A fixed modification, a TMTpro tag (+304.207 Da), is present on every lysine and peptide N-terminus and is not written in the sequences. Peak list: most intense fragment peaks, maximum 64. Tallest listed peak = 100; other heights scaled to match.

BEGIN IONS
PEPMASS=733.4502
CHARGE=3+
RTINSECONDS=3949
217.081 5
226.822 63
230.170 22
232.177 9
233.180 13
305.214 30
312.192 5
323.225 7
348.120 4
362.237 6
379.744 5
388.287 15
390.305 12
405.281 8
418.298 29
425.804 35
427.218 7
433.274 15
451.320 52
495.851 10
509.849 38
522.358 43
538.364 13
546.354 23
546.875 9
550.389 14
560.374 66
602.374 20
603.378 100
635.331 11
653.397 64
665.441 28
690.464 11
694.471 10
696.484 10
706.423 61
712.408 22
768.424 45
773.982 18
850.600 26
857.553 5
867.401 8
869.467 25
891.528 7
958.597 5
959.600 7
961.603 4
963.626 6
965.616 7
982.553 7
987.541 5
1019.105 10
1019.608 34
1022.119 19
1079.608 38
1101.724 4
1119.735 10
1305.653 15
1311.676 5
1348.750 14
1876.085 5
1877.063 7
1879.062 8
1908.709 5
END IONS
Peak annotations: 217.081 -> int. TN(deam); 305.214 -> whole tag; 312.192 -> int. TPL; 348.120 -> int. TN(deam)M; 390.305 -> a(1); 418.298 -> b(1); 425.804 -> b(2)^2+; 427.218 -> int. PLTN(deam); 451.320 -> y(1); 509.849 -> b(4)^2+; 522.358 -> y(2); 560.374 -> b(5)^2+; 653.397 -> y(3); 665.441 -> b(7)^2+; 768.424 -> y(4); 850.600 -> b(2); 869.467 -> y(5); 982.553 -> y(6); 1079.608 -> y(7); 1101.724 -> b(5)-H2O; 1119.735 -> b(5); 1348.750 -> y(10)
Best candidate: LKPATPLTN(deam)MAK 0.99
Chemical formula: C81[13C]21H175N17[15N]6O26S
Precursor error: -1.7 ppm
Matched intensity: 47%
Bonds covered: 10 of 11
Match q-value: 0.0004
From protein: enoyl-CoA hydratase (Bd1836, Q6MM12)
Observed mass: 2197.329 Da
Order taken from the database: P3-A4

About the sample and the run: The proteins underwent trypsin digestion. Analysis was carried out on Orbitrap Fusion Lumos.